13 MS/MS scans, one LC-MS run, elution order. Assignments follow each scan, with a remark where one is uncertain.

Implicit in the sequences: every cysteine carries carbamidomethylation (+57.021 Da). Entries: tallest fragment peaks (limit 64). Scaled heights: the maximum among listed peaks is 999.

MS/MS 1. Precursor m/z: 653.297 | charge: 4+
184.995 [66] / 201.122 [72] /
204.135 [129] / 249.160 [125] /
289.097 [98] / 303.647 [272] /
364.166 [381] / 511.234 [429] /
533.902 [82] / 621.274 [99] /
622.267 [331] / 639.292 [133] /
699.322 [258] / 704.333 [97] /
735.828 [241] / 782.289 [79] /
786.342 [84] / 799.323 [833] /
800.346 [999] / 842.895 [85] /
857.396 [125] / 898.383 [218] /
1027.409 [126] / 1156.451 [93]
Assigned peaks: y2 204.135, int CQ 289.097, y3 364.166, y4 511.234, b14+++ 533.902, y5-NH3 622.267, y5 639.292, b6 704.333, b13++ 735.828, y6-NH3 782.289, y6 799.323, b14++ 800.346, y7 898.383
Match: SDLKEMKEEDHGAEIVCQFCGK
Estimated confidence: 0.90
Other candidates: n/a

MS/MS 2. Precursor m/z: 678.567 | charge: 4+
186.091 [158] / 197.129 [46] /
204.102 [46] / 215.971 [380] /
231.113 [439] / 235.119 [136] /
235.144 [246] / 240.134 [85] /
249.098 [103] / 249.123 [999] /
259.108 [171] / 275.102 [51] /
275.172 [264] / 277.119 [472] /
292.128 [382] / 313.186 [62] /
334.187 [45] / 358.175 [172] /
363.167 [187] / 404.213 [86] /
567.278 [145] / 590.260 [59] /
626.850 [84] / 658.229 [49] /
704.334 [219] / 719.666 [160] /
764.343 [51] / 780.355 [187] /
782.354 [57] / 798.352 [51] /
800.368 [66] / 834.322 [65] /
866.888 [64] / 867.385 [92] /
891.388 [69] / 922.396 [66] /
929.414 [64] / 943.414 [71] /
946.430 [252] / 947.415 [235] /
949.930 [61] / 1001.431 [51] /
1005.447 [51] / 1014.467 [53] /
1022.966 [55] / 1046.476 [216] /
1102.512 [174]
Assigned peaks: a2 249.123, b2-H2O 259.108, y2 275.172, b2 277.119, int YQ 292.128, int QAI 313.186, b3-H2O 358.175, int YQA 363.167, y3 404.213, y4 567.278, y5 704.334, y13++ 798.352, y14++ 866.888, y14++ iso1 867.385, y15-NH3++ 922.396, y7-NH3 929.414, y7 946.430, y17-NH3++ 1014.467, y17++ 1022.966, y9 1102.512
Match: EFVYQAIQHSDQYGVNQHYEKQ
Estimated confidence: 0.90
Other candidates: n/a

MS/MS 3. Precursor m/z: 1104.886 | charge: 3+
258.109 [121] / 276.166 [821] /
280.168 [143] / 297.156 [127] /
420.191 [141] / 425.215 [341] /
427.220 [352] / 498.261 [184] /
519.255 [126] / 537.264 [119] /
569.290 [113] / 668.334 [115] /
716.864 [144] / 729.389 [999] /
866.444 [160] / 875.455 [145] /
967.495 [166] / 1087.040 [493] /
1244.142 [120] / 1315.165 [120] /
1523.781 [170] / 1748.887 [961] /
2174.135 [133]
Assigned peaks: b2 258.109, y2 276.166, int APQ 297.156, y8-NH3++ 425.215, int PTVE 427.220, b5-H2O 537.264, int PTVEAA 569.290, y7 729.389, y8 866.444, y9 967.495, y20++ 1087.040, y24++ 1244.142, y26++ 1315.165, y14 1523.781, y16 1748.887
Match: EQPTVEAAATAAPQAQPQTVEQVTHPAAVDTR
Estimated confidence: 0.90
Other candidates: n/a

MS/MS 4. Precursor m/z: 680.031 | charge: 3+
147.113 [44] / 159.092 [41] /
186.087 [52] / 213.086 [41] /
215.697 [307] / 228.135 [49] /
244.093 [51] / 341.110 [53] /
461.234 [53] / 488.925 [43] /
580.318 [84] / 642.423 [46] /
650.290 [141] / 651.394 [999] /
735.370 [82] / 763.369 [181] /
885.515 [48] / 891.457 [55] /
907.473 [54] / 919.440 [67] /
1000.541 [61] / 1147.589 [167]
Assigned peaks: int ADG 244.093, y6 642.423, b6 650.290, a7 735.370, b7 763.369, y8 885.515, b8 891.457, y9 1000.541, y10 1147.589
Match: RADGSYIKFDENAAVIIR
Estimated confidence: 0.90
Other candidates: n/a

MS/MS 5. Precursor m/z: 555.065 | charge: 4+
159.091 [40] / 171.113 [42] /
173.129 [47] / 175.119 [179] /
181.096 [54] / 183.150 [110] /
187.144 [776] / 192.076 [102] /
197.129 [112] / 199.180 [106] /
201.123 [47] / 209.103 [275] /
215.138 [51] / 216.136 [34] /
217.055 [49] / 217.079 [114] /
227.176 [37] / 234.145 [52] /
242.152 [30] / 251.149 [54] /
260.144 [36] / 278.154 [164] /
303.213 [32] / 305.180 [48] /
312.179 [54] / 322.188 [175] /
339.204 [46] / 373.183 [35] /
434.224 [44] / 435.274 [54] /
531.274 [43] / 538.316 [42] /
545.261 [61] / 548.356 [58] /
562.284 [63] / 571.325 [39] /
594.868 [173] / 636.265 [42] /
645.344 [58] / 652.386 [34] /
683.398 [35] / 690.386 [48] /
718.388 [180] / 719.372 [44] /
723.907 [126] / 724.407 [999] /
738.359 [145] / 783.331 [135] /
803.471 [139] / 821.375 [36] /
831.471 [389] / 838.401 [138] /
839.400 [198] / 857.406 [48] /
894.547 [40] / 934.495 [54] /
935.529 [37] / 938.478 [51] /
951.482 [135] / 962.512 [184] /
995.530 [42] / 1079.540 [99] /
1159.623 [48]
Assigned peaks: b2 209.103, y2-H2O 216.136, y2 234.145, y3 305.180, b3 322.188, y4 434.224, b4 435.274, y5-NH3 545.261, b5 548.356, y5 562.284, y10 1159.623
Match: AHIILPYHIKLDQLQEASK
Estimated confidence: 0.90
Other candidates: n/a

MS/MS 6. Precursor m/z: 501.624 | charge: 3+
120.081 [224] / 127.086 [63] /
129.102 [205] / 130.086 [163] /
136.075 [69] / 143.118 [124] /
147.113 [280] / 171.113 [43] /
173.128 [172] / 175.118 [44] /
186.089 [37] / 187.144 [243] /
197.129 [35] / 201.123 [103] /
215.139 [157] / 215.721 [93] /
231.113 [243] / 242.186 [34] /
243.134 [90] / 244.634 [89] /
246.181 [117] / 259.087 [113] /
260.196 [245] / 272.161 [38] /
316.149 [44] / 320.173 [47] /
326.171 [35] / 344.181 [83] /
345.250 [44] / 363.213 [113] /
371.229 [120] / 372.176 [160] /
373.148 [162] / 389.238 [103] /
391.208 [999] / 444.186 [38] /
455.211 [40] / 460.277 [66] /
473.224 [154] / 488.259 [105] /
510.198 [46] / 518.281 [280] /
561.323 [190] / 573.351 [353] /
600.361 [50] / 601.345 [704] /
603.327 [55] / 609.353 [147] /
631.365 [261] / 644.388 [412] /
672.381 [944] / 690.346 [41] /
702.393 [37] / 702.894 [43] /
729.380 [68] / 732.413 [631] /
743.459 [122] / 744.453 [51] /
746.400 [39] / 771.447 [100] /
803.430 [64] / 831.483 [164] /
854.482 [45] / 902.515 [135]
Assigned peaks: y1-H2O 129.102, y1-NH3 130.086, imm Y 136.075, int AV-CO 143.118, y1 147.113, int AV 171.113, int VT-CO 173.128, int TI-CO 187.144, int TI-H2O 197.129, int VT 201.123, int TI 215.139, y2-H2O 242.186, int IE 243.134, b4++ 244.634, y2 260.196, int AVT 272.161, b2 320.173, int TIE-H2O 326.171, int TIE 344.181, a3 363.213, y3-H2O 371.229, int IEE 372.176, y3 389.238, b3 391.208, int TIEE 473.224, b4 488.259, y4 518.281, a5 573.351, b5 601.345, y5 631.365, a6 644.388, b6 672.381, y6 732.413, a7 743.459, b7 771.447, y7 831.483, b8-H2O 854.482, y8 902.515
Match: RYAPIAVTIEELK
Estimated confidence: 0.99
Other candidates: n/a

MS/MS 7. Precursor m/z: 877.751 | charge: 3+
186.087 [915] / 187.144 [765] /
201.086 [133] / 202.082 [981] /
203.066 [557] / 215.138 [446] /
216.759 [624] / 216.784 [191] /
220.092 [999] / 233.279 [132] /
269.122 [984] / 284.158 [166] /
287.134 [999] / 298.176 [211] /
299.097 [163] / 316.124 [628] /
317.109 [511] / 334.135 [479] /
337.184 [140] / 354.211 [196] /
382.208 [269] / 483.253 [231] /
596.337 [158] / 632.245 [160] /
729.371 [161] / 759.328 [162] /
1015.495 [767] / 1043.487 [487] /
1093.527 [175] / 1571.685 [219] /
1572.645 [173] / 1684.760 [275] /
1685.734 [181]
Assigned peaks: b2 186.087, int TI-CO 187.144, y2-H2O 202.082, y2-NH3 203.066, int TI 215.138, y2 220.092, b3-H2O 269.122, b3 287.134, y3-H2O 316.124, y3-NH3 317.109, y3 334.135, b4-H2O 382.208, b5-H2O 483.253, b6-H2O 596.337, b7 729.371, b19++ 1043.487, y14-NH3 1571.685
Match: GQTITIDGKEYTFDKDSGEVINSN
Estimated confidence: 0.90
Other candidates: n/a

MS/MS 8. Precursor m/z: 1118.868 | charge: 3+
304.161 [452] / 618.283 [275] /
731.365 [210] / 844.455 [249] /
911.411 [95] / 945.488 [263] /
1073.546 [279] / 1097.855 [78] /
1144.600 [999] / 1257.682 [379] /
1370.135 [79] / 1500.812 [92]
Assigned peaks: y2 304.161, y5 618.283, y6 731.365, y7 844.455, b9 911.411, y8 945.488, y9 1073.546, y10 1144.600, y11 1257.682, y23++ 1370.135, y13 1500.812
Match: LTSDAQTGHQM[Oxidation]TYQEFDKIAQTLIAQDER
Estimated confidence: 0.90
Other candidates: n/a

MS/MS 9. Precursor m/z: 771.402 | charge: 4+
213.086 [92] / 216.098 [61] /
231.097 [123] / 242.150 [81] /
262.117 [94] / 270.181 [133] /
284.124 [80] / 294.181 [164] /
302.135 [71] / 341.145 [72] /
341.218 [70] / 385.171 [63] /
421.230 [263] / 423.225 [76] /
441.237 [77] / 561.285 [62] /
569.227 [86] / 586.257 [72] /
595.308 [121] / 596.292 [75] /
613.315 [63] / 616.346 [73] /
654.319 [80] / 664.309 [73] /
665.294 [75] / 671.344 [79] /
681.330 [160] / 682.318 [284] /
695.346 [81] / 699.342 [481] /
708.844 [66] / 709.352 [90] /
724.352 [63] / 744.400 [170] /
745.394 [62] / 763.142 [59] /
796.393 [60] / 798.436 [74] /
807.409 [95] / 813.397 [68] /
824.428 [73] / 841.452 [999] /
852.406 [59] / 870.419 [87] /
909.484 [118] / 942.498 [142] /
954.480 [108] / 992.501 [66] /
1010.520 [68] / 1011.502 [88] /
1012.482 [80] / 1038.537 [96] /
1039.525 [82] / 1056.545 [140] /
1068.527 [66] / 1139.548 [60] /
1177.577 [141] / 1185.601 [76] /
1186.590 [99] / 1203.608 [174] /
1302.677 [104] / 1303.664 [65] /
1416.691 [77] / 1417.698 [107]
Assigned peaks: int TE-H2O 213.086, int TN 216.098, int TE 231.097, int AGI 242.150, int FN 262.117, int GIV 270.181, int TEA-H2O 284.124, int TEA 302.135, int AGIV 341.218, y9++ 421.230, b7-NH3 569.227, b7 586.257, int PITEAT 613.315, y6 616.346, a8 671.344, b8-H2O 681.330, b8-NH3 682.318, b8 699.342, y8 744.400, b9 796.393, y9-NH3 824.428, y9 841.452, b10 909.484, y10 942.498, b11 1010.520, y11-H2O 1038.537, y11-NH3 1039.525, y11 1056.545, y12-H2O 1185.601, y12-NH3 1186.590, y12 1203.608, y13 1302.677
Match: AGAGTNNIPITEATEAGIVVFNTPGANANAVK
Estimated confidence: 0.90
Other candidates: n/a

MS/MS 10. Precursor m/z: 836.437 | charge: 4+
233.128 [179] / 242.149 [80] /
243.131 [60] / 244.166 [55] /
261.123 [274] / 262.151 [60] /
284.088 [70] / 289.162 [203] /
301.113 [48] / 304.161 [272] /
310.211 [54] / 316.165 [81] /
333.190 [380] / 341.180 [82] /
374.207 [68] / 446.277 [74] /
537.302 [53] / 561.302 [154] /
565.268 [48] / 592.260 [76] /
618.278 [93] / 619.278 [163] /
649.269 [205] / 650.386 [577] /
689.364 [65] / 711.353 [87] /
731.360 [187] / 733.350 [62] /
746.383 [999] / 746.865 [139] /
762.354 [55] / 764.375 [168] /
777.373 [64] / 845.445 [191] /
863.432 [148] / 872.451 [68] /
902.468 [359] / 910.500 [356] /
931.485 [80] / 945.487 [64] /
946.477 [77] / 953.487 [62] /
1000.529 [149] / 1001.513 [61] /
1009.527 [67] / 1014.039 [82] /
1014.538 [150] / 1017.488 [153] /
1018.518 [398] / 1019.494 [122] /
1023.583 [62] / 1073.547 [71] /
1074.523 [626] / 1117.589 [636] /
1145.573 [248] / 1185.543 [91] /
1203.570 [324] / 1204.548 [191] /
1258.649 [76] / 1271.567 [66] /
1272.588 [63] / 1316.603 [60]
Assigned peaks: int PY-CO 233.128, int LQ 242.149, int PY 261.123, int GQD 301.113, int PVI 310.211, b3-H2O 316.165, y2 333.190, int PDK 341.180, int IPY 374.207, y3 446.277, int PDKPV 537.302, y4 561.302, b5 592.260, int PDKPVI 650.386, y5 689.364, y13-H2O++ 731.360, y6 746.383, b7 777.373, y7 845.445, b8-H2O 872.451, y8 902.468, b9-H2O 1000.529, b9-NH3 1001.513, b18++ 1014.039, b18++ iso1 1014.538, y9 1017.488, b9 1018.518, y10 1074.523, b10 1117.589, y11-H2O 1185.543, y11 1203.570
Match: VSFEEGKLQVPDKPVIPYIEGDGVGQDIWK
Estimated confidence: 0.99
Other candidates: n/a

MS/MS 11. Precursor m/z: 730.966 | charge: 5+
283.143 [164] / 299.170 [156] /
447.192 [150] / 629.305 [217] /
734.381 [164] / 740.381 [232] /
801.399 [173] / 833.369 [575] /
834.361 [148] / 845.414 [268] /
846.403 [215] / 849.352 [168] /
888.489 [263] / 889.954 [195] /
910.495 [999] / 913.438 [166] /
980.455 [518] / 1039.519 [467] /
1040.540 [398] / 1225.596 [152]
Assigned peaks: int AGIG 299.170, b4 447.192, y6 740.381, b8 833.369, y8 910.495, b9 980.455
Match: AM[Oxidation]VETGIDFLAAGIGNIHGPYPANWEGLDLDHLK
Estimated confidence: 0.60
Other candidates: n/a

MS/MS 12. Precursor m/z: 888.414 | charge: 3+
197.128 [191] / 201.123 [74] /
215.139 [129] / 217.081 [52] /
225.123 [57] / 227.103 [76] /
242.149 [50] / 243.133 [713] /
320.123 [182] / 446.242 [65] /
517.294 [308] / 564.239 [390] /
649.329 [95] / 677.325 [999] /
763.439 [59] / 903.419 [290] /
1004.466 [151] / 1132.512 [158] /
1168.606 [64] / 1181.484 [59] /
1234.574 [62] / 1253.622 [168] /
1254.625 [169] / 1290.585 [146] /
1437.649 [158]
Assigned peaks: int PE 227.103, y2-H2O 243.133, int FGD 320.123, b4 564.239, a5 649.329, b5 677.325, b7 903.419, b8 1004.466, b9 1132.512, b11 1290.585, b12 1437.649
Match: RDYELPETQTGFSM[Oxidation]ADLFGDIEL
Estimated confidence: 0.90
Other candidates: n/a

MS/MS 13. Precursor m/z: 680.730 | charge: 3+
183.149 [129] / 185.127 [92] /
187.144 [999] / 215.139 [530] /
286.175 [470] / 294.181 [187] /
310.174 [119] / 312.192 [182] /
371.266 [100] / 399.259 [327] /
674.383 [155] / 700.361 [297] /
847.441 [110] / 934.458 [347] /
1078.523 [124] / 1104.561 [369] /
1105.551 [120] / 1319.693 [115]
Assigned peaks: int LA 185.127, a2 187.144, b2 215.139, b3 286.175, int PIT-H2O 294.181, y2 310.174, int PIT 312.192, a4 371.266, b4 399.259, y5 700.361, y6 847.441, y7 934.458, y9 1104.561
Match: TLAIIPITLGLSFYQVYK
Estimated confidence: 0.90
Other candidates: n/a

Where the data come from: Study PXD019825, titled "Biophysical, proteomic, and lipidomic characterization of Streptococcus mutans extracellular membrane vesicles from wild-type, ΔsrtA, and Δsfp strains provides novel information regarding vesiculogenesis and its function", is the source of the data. The biological source of the sample is Streptococcus mutans serotype C. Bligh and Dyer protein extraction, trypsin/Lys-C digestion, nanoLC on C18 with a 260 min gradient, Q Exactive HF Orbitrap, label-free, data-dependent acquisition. Recorded for this sample: material: cytoplasmic membrane; medium: Terleckyj defined medium; genotype: srtA deletion. Peptides were generated by digestion with trypsin. Mass spectrometer used: Q Exactive HF.